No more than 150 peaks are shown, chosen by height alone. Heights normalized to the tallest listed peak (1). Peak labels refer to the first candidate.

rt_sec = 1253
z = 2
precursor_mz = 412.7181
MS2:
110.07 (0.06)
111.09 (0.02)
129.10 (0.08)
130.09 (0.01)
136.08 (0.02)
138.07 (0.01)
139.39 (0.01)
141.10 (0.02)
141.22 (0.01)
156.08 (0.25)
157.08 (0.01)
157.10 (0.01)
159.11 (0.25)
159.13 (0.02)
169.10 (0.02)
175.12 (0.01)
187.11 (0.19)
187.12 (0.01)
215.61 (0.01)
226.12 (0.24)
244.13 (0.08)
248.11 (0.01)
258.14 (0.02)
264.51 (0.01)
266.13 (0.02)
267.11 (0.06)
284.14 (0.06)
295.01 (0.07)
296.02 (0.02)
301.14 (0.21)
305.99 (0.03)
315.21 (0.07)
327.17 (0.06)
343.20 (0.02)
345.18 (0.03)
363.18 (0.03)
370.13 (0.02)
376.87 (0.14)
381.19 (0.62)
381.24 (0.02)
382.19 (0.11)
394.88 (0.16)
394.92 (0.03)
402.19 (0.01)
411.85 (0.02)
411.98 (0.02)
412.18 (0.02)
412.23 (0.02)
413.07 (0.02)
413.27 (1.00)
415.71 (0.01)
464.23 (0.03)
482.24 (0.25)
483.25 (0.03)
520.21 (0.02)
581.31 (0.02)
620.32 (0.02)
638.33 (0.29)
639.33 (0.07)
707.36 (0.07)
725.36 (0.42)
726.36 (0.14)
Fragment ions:
156.08,y1 +H
284.14,y2 +Q
381.19,y3 +P
482.24,y4 +T
581.31,y5 +V
638.33,y6 +G
725.36,y7 +S
363.18,y7²⁺
187.11,b2 +VS
244.13,b3 +G
343.20,b4 +V
266.13,y2-H2O
267.11,y2-NH3
464.23,y4-H2O
620.32,y6-H2O
707.36,y7-H2O
169.10,b2-H2O
226.12,b3-H2O
159.11,a2
315.21,a4
129.10,int. GV-CO
157.10,int. GV
258.14,int. GVT
327.17,int. TPQ
345.18,int. SGVT
110.07,immonium H
157.08,y1 iso1
382.19,y3 iso1
639.33,y6 iso1
726.36,y7 iso1
Possible peptides:
  VSGVTPQH	99%
Modified residues: none | Chemical formula: C35H57N11O12 | Calculated monoisotopic mass: 823.4188 Da | Error: +3.4 ppm | Explained intensity: 64% | Bonds covered: 7 of 7 | Protein match: Interferon-stimulated gene 20 kDa protein (ISG20, Q96AZ6) | Location: 56-63 | Taxon: Homo sapiens | Observed mass: 823.422 Da

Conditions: The sample derives from Homo sapiens. Precursors were fragmented using HCD.